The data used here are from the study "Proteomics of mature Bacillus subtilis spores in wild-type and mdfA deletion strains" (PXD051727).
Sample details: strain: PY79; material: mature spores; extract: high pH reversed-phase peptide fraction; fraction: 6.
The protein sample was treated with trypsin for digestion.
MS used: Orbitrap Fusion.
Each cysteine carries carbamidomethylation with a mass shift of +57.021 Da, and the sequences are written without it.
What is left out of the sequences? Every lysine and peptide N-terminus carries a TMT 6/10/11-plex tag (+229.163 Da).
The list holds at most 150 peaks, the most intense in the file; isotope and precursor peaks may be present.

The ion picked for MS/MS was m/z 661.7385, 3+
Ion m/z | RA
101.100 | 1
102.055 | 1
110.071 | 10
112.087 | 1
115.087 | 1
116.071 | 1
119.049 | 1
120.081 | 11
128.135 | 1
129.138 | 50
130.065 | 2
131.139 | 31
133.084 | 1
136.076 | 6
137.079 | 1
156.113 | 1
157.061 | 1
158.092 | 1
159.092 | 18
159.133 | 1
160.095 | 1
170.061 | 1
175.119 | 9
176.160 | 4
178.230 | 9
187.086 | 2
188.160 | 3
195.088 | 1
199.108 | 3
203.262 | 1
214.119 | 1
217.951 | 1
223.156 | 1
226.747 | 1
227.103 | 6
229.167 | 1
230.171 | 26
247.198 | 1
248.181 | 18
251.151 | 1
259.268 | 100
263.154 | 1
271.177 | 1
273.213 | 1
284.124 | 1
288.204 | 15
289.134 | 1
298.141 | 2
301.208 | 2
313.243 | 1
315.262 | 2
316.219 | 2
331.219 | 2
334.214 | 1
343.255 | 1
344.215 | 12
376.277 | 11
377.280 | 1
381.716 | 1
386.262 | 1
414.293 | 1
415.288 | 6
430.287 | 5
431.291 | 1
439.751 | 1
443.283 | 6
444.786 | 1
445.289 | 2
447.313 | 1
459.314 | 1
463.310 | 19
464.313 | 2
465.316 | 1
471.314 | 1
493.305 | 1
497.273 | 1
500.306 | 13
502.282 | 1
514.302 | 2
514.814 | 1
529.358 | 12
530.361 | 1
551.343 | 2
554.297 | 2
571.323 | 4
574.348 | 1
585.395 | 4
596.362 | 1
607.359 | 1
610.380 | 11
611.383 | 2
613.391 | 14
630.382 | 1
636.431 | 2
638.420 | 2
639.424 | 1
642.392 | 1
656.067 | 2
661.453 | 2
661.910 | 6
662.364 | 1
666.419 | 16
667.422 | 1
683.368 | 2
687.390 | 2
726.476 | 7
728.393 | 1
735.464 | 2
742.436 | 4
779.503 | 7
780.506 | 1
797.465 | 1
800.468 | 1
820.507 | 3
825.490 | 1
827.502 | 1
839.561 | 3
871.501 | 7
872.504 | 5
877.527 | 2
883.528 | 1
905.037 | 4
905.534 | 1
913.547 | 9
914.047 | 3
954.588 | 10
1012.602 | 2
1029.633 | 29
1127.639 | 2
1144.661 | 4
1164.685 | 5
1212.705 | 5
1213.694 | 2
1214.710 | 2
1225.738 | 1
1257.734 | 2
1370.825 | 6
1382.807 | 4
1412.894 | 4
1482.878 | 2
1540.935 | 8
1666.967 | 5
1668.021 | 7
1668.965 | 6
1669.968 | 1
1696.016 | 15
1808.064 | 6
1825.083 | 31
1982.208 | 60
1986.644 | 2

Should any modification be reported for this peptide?
No, none.

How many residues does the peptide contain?
14 residues in total.

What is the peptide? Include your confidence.
NVGILLDTKGPEIR (99%)

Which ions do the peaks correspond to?
mz,ion
175.119,y1
288.204,y2
514.302,y4
571.323,y5
1029.633,y7
1144.661,y8
1257.734,y9
1370.825,y10
1540.935,y12
820.507,y13^2
344.215,b1
443.283,b2
500.306,b3
613.391,b4
726.476,b5
839.561,b6
954.588,b7
1412.894,b9
735.464,b10^2
1696.016,b12
158.092,y1-NH3
271.177,y2-NH3
497.273,y4-NH3
554.297,y5-NH3
1012.602,y7-NH3
1127.639,y8-NH3
596.362,b4-NH3
316.219,a1
415.288,a2
585.395,a4
1668.021,a12
656.067,precursor-NH3^3
284.124,internal GPE
102.055,immonium E
112.087,immonium R-NH3
230.171,cleaved tag
128.135,reporter ion
129.138,reporter ion
131.139,reporter ion

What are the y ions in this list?
y1, y2, y4, y5, y7, y8, y9, y10, y12 and y13.

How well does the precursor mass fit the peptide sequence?
Referenced to the computed m/z of 661.7383, the error is +0.3 ppm.